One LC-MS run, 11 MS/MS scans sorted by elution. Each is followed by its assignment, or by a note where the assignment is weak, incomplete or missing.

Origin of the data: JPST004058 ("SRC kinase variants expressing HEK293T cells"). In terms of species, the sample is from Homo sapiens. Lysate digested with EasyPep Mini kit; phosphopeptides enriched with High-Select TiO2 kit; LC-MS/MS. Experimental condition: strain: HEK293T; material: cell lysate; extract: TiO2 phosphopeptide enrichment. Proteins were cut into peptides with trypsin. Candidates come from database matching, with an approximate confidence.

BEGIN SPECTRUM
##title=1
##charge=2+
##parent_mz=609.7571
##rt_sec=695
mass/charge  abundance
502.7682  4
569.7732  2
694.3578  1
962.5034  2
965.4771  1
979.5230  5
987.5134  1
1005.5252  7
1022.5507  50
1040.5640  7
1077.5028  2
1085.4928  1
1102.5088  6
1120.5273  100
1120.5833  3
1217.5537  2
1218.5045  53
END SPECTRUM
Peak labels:
- 1218.5045: p
Top candidate: SGRPMAS[Phospho]GYGR 25%; S[Phospho]GRPMASGYGR 15%; SGRPMASGY[Phospho]GR 15%
The doubt is over which residue is modified.

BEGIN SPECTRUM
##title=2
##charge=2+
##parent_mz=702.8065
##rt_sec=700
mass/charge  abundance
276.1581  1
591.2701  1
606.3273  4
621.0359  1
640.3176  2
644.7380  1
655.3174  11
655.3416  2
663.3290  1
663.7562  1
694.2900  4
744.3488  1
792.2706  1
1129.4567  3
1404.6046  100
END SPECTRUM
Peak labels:
- 276.1581: y2 +EK
- 792.2706: y6
- 1129.4567: b9
- 694.2900: p-NH3(2+)
- 1404.6046: p
Top candidate: KENQIY[Phospho]SADEK 45%; KENQIYS[Phospho]ADEK 15%
The doubt is over which residue is modified.

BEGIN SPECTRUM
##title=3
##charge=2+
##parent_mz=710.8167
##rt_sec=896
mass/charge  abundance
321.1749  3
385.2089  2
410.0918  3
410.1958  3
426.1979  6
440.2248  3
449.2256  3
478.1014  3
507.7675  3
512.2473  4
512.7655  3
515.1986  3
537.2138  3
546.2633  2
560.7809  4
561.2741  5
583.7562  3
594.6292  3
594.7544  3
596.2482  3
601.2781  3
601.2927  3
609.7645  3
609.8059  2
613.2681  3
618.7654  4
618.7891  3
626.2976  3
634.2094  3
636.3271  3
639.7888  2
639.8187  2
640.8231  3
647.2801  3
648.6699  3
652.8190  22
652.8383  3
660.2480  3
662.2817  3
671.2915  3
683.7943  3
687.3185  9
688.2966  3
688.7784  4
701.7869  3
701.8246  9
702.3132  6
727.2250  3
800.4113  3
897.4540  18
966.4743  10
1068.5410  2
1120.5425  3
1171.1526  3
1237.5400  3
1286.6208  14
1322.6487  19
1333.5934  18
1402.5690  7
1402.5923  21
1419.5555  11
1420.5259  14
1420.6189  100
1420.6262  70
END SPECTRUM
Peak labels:
- 687.3185: y6
- 800.4113: y7 +I
- 897.4540: y8 +P
- 449.2256: y8(2+)
- 618.7654: y11(2+) +ATS[Phospho]
- 1333.5934: y12 +P
- 440.2248: y8-H2O(2+)
- 966.4743: y9-H3PO4
- 609.7645: y11-H2O(2+)
- 426.1979: b5-H3PO4
- 636.3271: b7-H3PO4
- 702.3132: p-NH3(2+)
- 1420.6262: p
Top candidate: SPATS[Phospho]PISSNSHR 85%; SPAT[Phospho]SPISSNSHR 5%; S[Phospho]PATSPISSNSHR 5%
The doubt is over which residue is modified.
Elemental formula: C54H90N19O24P; Backbone bonds with an ion: 5 of 12; From protein: Dual E2 ubiquitin-conjugating enzyme/E3 ubiquitin-protein ligase BIRC6 (BIRC6, Q9NR09); Order not fixed by the main ion series: A3-S5, S8-R13

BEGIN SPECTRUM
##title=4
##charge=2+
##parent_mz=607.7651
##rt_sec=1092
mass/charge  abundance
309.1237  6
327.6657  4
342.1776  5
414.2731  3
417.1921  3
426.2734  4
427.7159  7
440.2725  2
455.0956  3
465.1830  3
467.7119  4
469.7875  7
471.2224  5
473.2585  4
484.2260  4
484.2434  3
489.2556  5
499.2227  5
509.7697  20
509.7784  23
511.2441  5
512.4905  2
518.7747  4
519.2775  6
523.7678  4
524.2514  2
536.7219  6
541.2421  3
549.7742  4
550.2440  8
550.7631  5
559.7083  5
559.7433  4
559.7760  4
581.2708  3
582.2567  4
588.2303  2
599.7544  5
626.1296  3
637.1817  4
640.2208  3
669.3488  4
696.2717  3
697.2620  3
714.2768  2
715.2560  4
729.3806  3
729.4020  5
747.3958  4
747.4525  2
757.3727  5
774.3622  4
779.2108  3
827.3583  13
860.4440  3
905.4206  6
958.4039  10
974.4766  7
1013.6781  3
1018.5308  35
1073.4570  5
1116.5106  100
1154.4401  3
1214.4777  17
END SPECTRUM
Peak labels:
- 714.2768: y6
- 827.3583: y7 +L
- 958.4039: y8 +M
- 536.7219: y9(2+) +N
- 757.3727: b7
- 696.2717: y6-H2O
- 697.2620: y6-NH3
- 729.3806: y7-H3PO4
- 860.4440: y8-H3PO4
- 974.4766: y9-H3PO4
- 484.2260: b5-NH3
Top candidate: AANMLQQSGS[Phospho]K 45%; AANMLQQS[Phospho]GSK 45%
The doubt is over which residue is modified.
From protein: ATP-dependent DNA helicase Q1 (RECQL, P46063)

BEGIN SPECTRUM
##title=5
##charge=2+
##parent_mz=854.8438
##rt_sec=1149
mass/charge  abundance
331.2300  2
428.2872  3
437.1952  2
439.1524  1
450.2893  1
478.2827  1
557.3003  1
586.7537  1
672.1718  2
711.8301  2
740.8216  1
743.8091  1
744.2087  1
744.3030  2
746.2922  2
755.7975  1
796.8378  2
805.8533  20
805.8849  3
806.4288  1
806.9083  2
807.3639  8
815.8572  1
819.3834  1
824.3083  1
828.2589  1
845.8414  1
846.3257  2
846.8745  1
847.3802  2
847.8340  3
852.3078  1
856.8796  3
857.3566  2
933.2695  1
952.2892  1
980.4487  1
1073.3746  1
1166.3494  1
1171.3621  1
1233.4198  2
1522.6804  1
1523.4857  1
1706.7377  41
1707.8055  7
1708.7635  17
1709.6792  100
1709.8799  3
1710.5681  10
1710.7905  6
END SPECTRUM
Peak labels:
- 331.2300: y3 +LAK
- 428.2872: y4 +P
- 439.1524: b4
- 1166.3494: b10
- 852.3078: b8-H3PO4
- 933.2695: b8-NH3
- 805.8533: p-H3PO4(2+)
- 845.8414: p-H2O(2+)
- 846.3257: p-NH3(2+)
Top candidate: HEDGTQS[Phospho]DSEDPLAK 50%; HEDGT[Phospho]QSDSEDPLAK 25%; HEDGTQSDS[Phospho]EDPLAK 15%
The doubt is over which residue is modified.
From protein: Centrosomal protein of 170 kDa protein B (CEP170B, Q9Y4F5)

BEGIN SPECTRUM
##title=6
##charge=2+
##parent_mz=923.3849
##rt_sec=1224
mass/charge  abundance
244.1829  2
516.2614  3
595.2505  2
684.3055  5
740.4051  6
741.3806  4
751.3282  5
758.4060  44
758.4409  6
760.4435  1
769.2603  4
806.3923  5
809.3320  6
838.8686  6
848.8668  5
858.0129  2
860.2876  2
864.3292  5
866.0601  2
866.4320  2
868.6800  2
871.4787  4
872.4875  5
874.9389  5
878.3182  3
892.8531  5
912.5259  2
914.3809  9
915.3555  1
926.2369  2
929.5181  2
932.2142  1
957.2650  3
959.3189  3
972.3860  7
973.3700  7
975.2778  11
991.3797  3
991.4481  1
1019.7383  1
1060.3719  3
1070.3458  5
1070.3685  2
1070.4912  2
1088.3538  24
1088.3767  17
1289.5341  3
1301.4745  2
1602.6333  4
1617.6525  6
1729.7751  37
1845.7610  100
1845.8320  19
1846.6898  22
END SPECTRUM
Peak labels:
- 758.4060: y7
- 871.4787: y8 +L
- 975.2778: b8
- 1088.3538: b9 +L
- 740.4051: y7-H2O
- 741.3806: y7-NH3
- 957.2650: b8-H2O
- 1070.3458: b9-H2O
- 1060.3719: a9
- 914.3809: p-H2O(2+)
- 1845.7610: p
Top candidate: T[Phospho]QSSSC[Carbamidomethyl]EDLPSTTQPK 20%; TQS[Phospho]SSC[Carbamidomethyl]EDLPSTTQPK 15%; TQSS[Phospho]SC[Carbamidomethyl]EDLPSTTQPK 15%; TQSSS[Phospho]C[Carbamidomethyl]EDLPSTTQPK 10%
The doubt is over which residue is modified.

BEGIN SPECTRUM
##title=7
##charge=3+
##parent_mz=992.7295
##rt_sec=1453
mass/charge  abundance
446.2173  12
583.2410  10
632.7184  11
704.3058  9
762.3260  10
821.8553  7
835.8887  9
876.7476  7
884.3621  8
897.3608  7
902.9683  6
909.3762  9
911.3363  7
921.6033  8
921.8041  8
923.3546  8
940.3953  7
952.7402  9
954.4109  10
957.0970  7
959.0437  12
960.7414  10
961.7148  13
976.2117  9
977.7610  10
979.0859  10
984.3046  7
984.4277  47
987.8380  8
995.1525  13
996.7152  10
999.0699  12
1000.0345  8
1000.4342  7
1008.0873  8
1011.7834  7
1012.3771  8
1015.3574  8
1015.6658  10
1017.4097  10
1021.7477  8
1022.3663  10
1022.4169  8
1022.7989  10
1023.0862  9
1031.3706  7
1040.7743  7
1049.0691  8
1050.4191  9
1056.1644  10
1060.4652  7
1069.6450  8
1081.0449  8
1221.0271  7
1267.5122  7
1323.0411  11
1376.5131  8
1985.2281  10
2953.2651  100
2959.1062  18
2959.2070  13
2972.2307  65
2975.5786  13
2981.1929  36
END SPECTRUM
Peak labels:
- 897.3608: y14(2+)
- 1376.5131: y22(2+)
- 909.3762: b8
Top candidate: SHSDNDRPNC[Carbamidomethyl]SWNTQY[Phospho]SSAYYTSR 20%; S[Phospho]HSDNDRPNC[Carbamidomethyl]SWNTQYSSAYYTSR 15%; SHSDNDRPNC[Carbamidomethyl]SWNTQYSSAY[Phospho]YTSR 5%
The doubt is over which residue is modified.

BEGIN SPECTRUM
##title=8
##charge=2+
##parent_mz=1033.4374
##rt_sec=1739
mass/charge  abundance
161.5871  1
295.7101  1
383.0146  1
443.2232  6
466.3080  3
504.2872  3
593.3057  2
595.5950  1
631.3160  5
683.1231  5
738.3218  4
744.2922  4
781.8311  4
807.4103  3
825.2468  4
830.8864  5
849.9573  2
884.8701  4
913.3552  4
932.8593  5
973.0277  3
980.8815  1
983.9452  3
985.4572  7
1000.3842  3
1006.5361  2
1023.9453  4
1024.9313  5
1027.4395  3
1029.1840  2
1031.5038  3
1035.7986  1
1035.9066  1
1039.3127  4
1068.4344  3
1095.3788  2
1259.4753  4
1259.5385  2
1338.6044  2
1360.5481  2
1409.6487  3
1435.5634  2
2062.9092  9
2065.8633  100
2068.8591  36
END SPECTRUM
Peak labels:
- 631.3160: y6
- 1000.3842: y9 +DSS[Phospho]
- 1259.4753: y12 +GSD
- 807.4103: b8
- 1435.5634: b14
- 1024.9313: p-NH3(2+)
Top candidate: AHSPMIAVGSDDSS[Phospho]PNAMAK 45%; AHSPMIAVGSDDS[Phospho]SPNAMAK 10%
The doubt is over which residue is modified.

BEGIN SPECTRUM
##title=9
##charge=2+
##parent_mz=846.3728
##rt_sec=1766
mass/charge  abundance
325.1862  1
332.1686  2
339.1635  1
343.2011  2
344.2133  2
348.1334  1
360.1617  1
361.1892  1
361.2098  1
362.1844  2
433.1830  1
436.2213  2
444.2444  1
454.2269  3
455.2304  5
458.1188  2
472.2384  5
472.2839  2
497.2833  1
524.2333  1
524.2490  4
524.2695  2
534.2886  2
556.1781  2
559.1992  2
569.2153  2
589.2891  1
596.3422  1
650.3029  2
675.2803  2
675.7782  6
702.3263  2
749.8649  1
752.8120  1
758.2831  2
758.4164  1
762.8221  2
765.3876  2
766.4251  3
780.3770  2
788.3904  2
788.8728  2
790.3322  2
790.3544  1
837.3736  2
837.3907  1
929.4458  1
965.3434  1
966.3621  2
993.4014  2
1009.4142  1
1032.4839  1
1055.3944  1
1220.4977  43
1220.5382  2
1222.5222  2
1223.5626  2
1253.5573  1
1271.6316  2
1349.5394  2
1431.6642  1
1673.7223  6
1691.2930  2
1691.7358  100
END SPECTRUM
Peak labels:
- 361.1892: y3 +EGR
- 524.2490: y4 +Y
- 765.3876: y7 +GAL
- 1220.4977: y10 +PDY[Phospho]
- 1349.5394: y11 +E
- 675.2803: y11(2+)
- 343.2011: b4
- 472.2384: b5 +E
- 1055.3944: b10
- 752.8120: y13-NH3(2+)
- 325.1862: b4-H2O
- 454.2269: b5-H2O
- 966.3621: b9-H2O
- 444.2444: a5
- 837.3736: p-H2O(2+)
- 1691.7358: p
Top candidate: IGTAEPDY[Phospho]GALYEGR 90%
Elemental formula: C71H107N18O28P; Backbone bonds with an ion: 6 of 14; From protein: 1-phosphatidylinositol 4,5-bisphosphate phosphodiesterase gamma-1 (PLCG1, P19174); Order not fixed by the main ion series: I1-A4, P6-Y8, G9-A10, E13-R15

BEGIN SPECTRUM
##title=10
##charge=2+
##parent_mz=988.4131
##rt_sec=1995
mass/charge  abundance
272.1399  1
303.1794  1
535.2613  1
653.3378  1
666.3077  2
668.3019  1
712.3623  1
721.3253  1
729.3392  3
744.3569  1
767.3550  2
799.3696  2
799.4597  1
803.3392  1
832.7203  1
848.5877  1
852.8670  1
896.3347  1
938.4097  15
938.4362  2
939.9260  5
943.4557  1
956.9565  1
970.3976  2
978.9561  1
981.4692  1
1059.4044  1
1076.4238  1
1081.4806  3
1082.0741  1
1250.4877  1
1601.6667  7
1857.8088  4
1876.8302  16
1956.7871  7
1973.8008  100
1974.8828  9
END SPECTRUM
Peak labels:
- 535.2613: y5
- 666.3077: y6 +M
- 767.3550: y7 +T
- 1601.6667: y15
- 729.3392: b8
- 896.3347: b9 +S[Phospho]
- 1076.4238: b11-H2O
Top candidate: ASDTPSGLS[Phospho]PTDTMGTAMR 90%
Elemental formula: C75H127N22O34PS2; Backbone bonds with an ion: 6 of 18; From protein: RNA polymerase II-associated protein 1 (RPAP1, Q9BWH6); Order not fixed by the main ion series: A1-T4, P5-L8, P10-D12, G15-R19

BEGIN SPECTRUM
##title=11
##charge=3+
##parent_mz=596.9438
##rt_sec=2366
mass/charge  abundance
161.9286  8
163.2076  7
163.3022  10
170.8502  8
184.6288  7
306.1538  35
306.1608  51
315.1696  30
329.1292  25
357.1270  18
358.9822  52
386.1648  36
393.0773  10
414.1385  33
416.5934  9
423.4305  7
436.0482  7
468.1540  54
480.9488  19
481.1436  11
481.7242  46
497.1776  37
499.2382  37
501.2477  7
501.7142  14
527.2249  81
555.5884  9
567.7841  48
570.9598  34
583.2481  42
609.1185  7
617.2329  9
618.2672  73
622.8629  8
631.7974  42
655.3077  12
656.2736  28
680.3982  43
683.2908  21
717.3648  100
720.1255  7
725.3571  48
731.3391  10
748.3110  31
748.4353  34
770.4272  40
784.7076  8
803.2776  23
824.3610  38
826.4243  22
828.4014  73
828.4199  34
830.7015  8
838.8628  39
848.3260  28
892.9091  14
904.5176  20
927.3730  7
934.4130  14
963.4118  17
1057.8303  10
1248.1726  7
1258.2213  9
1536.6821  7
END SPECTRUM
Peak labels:
- 618.2672: y4
- 731.3391: y5 +L
- 828.4014: y6 +P
- 631.7974: y10(2+)
- 357.1270: b2 +LY[Phospho]
- 414.1385: b3 +G
- 527.2249: b4 +L
- 656.2736: b5 +E
- 824.3610: b7 +PA
- 329.1292: a2
- 306.1538: PAH internal
Top candidate: LY[Phospho]GLEPAHPLLY[Phospho]SR 99%
Elemental formula: C77H119N19O26P2; Backbone bonds with an ion: 8 of 13; From protein: Probable fibrosin-1 (FBRS, Q9HAH7); Order not fixed by the main ion series: L1-Y2, P6-A7, L11-R14